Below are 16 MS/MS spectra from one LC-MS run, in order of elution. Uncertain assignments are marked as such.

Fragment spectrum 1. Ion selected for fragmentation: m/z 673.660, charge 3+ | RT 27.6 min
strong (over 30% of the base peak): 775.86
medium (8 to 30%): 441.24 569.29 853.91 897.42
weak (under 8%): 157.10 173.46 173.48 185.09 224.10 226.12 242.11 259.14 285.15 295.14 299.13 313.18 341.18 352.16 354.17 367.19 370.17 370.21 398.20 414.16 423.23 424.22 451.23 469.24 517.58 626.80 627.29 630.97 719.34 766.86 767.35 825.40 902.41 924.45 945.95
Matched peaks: y10 924.45 | y12²⁺ 569.29 | y13²⁺ 626.80 | y15²⁺ 719.34 | y16²⁺ 775.86 | y17²⁺ 825.40 | y18²⁺ 853.91 | y19²⁺ 897.42 | y20²⁺ 945.95 | y20³⁺ 630.97 | b3 226.12 | b5 370.17 | b6 469.24 | b17²⁺ 766.86 | y16-NH3²⁺ 767.35 | b4-H2O 295.14 | b5-H2O 352.16 | b6-H2O 451.23 | a6 441.24 | int. GV 157.10 | int. PS 185.09 | int. GPS-H2O 224.10 | int. GPS 242.11 | int. P(+15.99)GQ 299.13 | int. PSGV 341.18 | int. VP(+15.99)GQ 398.20 | int. P(+15.99)GQD 414.16
Possible sequences:
- AGPSGVP(+15.99)GQDGRP(+15.99)GPP(+15.99)GPAGSR (very weak)

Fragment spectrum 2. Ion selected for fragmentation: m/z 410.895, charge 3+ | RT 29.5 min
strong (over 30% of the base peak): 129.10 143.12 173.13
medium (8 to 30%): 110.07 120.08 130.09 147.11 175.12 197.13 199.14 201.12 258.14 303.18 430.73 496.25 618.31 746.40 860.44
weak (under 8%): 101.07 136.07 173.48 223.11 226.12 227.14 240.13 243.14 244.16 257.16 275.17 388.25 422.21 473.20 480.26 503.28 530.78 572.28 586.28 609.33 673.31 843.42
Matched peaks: y1 147.11 | y2 275.17 | y3 388.25 | y4 503.28 | y5 618.31 | y6 746.40 | y7 860.44 | y7²⁺ 430.73 | y8²⁺ 480.26 | y9²⁺ 530.78 | b7 843.42 | b7²⁺ 422.21 | y1-H2O 129.10 | y1-NH3 130.09 | y2-H2O 257.16 | y2-NH3 258.14 | y4-H2O²⁺ 243.14 | a1 143.12 | a2 244.16 | int. TV-CO 173.13 | int. TV 201.12 | int. NKDD 473.20 | imm. Q 101.07
Possible sequences:
- (+57.02)-ITVNKDDIQK (strong)

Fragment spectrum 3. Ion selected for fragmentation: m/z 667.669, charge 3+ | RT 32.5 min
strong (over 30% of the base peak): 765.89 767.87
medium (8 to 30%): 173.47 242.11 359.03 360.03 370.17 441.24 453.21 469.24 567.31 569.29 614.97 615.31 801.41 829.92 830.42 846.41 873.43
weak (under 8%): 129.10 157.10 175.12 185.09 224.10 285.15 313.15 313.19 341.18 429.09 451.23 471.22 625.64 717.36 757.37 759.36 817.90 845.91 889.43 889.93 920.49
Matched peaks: y1 175.12 | y10 920.49 | y12²⁺ 567.31 | y15²⁺ 717.36 | y16²⁺ 765.89 | y17²⁺ 801.41 | y18²⁺ 829.92 | y19²⁺ 873.43 | y20³⁺ 614.97 | b6 471.22 | y16-NH3²⁺ 757.37 | b6-H2O 453.21 | int. GPS-H2O 224.10 | int. GPS 242.11 | int. PSGA 313.15 | y20³⁺ isotope 615.31 | y18²⁺ isotope 830.42
Possible sequences:
- TGPSGAPGQDGRP(+15.99)GPPGPVGAR (very weak)
- TGPSGAPGQDGRPGPP(+15.99)GPVGAR (very weak)
Same sequence; the site is what is uncertain.

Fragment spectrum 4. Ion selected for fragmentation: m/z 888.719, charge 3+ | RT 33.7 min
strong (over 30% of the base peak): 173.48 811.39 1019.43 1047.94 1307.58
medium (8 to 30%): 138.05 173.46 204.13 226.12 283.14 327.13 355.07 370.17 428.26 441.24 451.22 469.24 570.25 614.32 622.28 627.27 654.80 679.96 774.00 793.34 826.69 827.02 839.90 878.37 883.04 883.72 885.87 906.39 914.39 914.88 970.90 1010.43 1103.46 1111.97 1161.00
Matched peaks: y4 428.26 | y6 614.32 | y12²⁺ 622.28 | y17²⁺ 885.87 | y18²⁺ 914.39 | y19²⁺ 970.90 | y20²⁺ 1019.43 | y21²⁺ 1047.94 | y22²⁺ 1111.97 | y25³⁺ 826.69 | b6 570.25 | b7 627.27 | y20-H2O²⁺ 1010.43 | b4-H2O 327.13 | b12-NH3 1103.46 | parent-NH3³⁺ 883.04 | int. PQ 226.12 | int. GPQ 283.14 | y25³⁺ isotope 827.02 | y18²⁺ isotope 914.88
Possible sequences:
- GETGPQGPP(+15.99)GP(+15.99)P(+15.99)GEDGERGDDGEVGPR (weak)

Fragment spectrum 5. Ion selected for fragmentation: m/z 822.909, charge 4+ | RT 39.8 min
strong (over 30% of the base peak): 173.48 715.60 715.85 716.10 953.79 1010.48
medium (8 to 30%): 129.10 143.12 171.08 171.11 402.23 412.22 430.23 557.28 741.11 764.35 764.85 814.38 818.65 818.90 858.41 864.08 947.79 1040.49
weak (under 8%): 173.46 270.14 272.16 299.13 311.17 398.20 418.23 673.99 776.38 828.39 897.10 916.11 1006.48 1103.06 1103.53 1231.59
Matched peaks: y4 418.23 | y12²⁺ 557.28 | y16²⁺ 764.35 | y18²⁺ 828.39 | y22²⁺ 1010.48 | y22³⁺ 673.99 | y27²⁺ 1231.59 | y28³⁺ 864.08 | y29³⁺ 897.10 | y30³⁺ 916.11 | y31³⁺ 953.79 | y33³⁺ 1006.48 | b2 171.11 | b3 272.16 | b5 430.23 | y1-H2O 129.10 | b4-H2O 311.17 | b5-H2O 412.22 | a2 143.12 | a5 402.23 | parent-NH3⁴⁺ 818.65 | int. P(+15.99)G 171.08 | int. P(+15.99)GV 270.14 | int. GAP(+15.99)G 299.13 | int. P(+15.99)GVQ 398.20 | y16²⁺ isotope 764.85 | parent-NH3⁴⁺ isotope 818.90
Possible sequences:
- GLTGTP(+15.99)GVQGAEGKPGPLGAP(+15.99)GEDGRP(+15.99)GPAGSP(+15.99)GTK (very weak)
- GLTGTP(+15.99)GVQGAEGKPGPLGAP(+15.99)GEDGRP(+15.99)GP(+15.99)AGSPGTK (very weak)
Same sequence; the site is what is uncertain.

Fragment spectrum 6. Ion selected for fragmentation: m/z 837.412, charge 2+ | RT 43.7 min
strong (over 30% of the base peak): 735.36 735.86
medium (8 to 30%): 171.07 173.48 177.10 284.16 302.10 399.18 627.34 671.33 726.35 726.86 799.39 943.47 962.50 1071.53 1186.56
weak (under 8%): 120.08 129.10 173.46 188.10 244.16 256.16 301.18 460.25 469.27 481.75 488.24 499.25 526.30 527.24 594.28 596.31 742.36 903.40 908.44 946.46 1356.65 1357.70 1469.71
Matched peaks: no assignments
Possible sequences: no reliable match

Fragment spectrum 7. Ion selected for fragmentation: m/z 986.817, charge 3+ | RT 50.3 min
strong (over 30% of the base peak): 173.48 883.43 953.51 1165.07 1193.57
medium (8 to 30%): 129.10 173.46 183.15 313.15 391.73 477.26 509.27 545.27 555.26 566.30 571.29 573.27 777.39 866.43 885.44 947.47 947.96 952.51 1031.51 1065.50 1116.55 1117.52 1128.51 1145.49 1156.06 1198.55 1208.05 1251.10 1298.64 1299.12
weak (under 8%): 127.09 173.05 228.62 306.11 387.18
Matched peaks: y6 571.29 | y10 953.51 | y10²⁺ 477.26 | y19²⁺ 883.43 | y21²⁺ 947.47 | y23²⁺ 1031.51 | y25²⁺ 1116.55 | y26²⁺ 1165.07 | y29²⁺ 1298.64 | b3 306.11 | b6 573.27 | b12 1065.50 | b14 1193.57 | y26-H2O²⁺ 1156.06 | b6-CH4SO 509.27 | b6-H2O 555.26 | a6 545.27 | int. GD 173.05
Possible sequences:
- GM(+15.99)TGPIGPP(+15.99)GPAGAPGDKGETGAP(+15.99)GLVGPNGAR (very weak)

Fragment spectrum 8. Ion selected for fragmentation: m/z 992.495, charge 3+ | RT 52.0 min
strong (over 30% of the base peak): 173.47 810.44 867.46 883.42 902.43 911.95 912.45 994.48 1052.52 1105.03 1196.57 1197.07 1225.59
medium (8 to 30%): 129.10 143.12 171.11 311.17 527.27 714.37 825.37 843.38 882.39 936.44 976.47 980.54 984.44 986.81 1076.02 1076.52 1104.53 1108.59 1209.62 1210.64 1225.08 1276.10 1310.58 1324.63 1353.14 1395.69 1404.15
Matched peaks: y8 810.44 | y9 867.46 | y10 980.54 | y12 1108.59 | y15 1395.69 | y19²⁺ 911.95 | y23²⁺ 1076.02 | y24²⁺ 1104.53 | y26²⁺ 1196.57 | y27²⁺ 1225.08 | b2 171.11 | b6 527.27 | b4-H2O 311.17 | a2 143.12 | parent-NH3³⁺ 986.81 | y19²⁺ isotope 912.45 | y23²⁺ isotope 1076.52 | y24²⁺ isotope 1105.03 | y26²⁺ isotope 1197.07
Possible sequences:
- GLTGPTGPSGP(+15.99)SGAP(+15.99)GEKGETGAIGPP(+15.99)GLTGPR (very weak)

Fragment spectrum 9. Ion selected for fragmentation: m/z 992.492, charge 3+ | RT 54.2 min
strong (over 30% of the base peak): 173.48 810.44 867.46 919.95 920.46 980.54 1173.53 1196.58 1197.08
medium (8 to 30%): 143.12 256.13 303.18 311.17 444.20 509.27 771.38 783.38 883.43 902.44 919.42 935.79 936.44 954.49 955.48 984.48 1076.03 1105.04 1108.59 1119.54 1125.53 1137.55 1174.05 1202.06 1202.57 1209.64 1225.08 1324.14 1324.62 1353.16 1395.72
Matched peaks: no assignments
Possible sequences: unassigned

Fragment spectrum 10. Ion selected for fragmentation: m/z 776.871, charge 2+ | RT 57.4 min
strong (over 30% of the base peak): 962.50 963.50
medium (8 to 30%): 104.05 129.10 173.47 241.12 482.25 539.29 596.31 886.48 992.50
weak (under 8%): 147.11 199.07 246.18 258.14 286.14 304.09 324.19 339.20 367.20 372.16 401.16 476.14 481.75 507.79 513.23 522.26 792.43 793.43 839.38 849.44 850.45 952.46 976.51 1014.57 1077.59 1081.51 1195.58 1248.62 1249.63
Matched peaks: y5 539.29 | y6 596.31 | y10 992.50 | y13 1249.63 | b3 304.09 | y5-NH3 522.26 | imm. M 104.05
Possible sequences:
- DGMSGLP(+15.99)GP(+15.99)IGPP(+15.99)GPR (very weak)

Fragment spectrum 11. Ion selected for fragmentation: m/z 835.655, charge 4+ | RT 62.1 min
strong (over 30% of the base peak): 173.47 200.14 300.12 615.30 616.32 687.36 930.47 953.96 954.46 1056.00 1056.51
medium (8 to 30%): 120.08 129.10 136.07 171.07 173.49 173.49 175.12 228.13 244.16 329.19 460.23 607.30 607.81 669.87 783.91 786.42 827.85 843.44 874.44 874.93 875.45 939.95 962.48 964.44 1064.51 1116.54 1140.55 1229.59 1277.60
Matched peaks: y1 175.12 | y3 329.19 | y4 460.23 | y6 616.32 | y7 687.36 | y8 786.42 | y9 843.44 | y10 930.47 | y12 1116.54 | y13 1229.59 | y13²⁺ 615.30 | b23²⁺ 1056.00 | b28²⁺ 1277.60 | y20-H2O²⁺ 954.46 | int. P(+15.99)G 171.07 | int. AK 200.14 | int. GVA 228.13 | int. GEP(+15.99) 300.12 | imm. F 120.08 | b23²⁺ isotope 1056.51
Possible sequences:
- GFP(+15.99)GLDGAKGDTGPAGP(+15.99)KGEP(+15.99)GVP(+15.99)GESGVAGVMGPR (very weak)
- GFP(+15.99)GLDGAKGDTGP(+15.99)AGPKGEP(+15.99)GVP(+15.99)GESGVAGVMGPR (very weak)
Same sequence; the site is what is uncertain.

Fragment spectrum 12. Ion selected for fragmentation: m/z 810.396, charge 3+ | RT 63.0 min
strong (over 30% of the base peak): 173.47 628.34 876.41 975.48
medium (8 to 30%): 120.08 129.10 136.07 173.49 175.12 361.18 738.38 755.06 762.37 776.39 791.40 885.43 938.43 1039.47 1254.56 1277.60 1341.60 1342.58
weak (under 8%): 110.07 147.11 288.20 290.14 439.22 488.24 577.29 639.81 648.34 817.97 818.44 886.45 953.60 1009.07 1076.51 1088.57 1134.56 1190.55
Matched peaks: y1 175.12 | y2 290.14 | y3 361.18 | y6 628.34 | y7 791.40 | y8 938.43 | y9 1039.47 | y12 1254.56 | y13 1341.60 | b4 577.29 | b5 648.34 | b6 762.37 | b7 876.41 | b8 975.48 | b8²⁺ 488.24 | b9 1088.57 | y13-CH4SO 1277.60 | imm. Y 136.07
Possible sequences:
- (+57.02)-KDLYANNVLSGGTTM(+15.99)YPGIADR (weak)
- KD(+57.02)LYANNVLSGGTTM(+15.99)YPGIADR (very weak)
Same sequence; the site is what is uncertain.

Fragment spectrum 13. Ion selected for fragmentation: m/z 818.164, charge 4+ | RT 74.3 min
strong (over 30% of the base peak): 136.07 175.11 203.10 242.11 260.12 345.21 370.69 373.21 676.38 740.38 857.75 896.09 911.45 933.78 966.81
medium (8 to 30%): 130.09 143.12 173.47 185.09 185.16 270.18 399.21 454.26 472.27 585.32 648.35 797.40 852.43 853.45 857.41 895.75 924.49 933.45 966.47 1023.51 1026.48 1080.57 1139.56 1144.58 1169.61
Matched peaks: no assignments
Possible sequences: none found

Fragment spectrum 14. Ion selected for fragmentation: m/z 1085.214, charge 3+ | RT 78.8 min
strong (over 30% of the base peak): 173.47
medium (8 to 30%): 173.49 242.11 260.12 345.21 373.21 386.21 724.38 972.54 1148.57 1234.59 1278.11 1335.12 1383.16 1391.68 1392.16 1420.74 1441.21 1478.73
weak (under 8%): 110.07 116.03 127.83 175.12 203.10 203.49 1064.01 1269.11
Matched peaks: y1 175.12 | y6 724.38 | y24²⁺ 1335.12 | y25²⁺ 1391.68 | y26²⁺ 1441.21 | b2 203.10 | b3 260.12 | b4 373.21 | y23-NH3²⁺ 1269.11 | y25-NH3²⁺ 1383.16 | b3-H2O 242.11 | a4 345.21 | imm. H 110.07
Possible sequences:
- TTGIVLDSGDGVTH(+57.02)NVPIYEGYALPHAIMR (very weak)
- TTGIVLDSGDGVTHNVPIYE(+57.02)GYALPHAIMR (very weak)
Same sequence; the site is what is uncertain.

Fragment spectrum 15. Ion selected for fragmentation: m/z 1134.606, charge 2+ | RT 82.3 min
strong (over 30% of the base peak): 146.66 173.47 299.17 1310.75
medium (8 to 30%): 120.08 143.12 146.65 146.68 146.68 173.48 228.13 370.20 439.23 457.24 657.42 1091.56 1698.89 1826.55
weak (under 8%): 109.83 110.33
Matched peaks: y6 657.42 | y12 1310.75 | y16 1698.89 | b2 228.13 | b3 299.17 | b4 370.20 | b5 457.24 | b5-H2O 439.23 | a1 143.12
Possible sequences:
- (+57.02)-LGAASLGSEDPETQVVLINAVK (weak)

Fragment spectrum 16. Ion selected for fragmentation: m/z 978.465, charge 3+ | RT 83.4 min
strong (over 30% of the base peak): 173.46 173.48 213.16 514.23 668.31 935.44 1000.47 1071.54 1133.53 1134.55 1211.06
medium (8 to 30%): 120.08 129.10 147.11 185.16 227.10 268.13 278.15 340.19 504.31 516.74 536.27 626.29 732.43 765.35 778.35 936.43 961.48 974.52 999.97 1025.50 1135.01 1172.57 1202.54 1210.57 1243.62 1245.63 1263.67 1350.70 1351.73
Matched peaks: y1 147.11 | y2 278.15 | y4 504.31 | y6 732.43 | y18²⁺ 999.97 | y21²⁺ 1133.53 | y23²⁺ 1210.57 | b5 514.23 | b7 668.31 | b8 765.35 | b10 935.44 | b11²⁺ 516.74 | b13 1202.54 | y1-H2O 129.10 | y10-H2O 1245.63 | int. GPP(+15.99) 268.13 | y18²⁺ isotope 1000.47 | y23²⁺ isotope 1211.06
Possible sequences:
- GREGNPGPP(+15.99)GPP(+15.99)GPQGADEC(+57.02)EILDIIMK (weak)

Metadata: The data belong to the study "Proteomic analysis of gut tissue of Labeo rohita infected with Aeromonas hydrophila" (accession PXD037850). organism=Labeo rohita. Experimental condition: material: intestine tissue; treatment: vehicle (PBS injection); time: 48 hours post infection. The proteins underwent trypsin digestion. Fragment spectra were generated by HCD and measured on Orbitrap Fusion.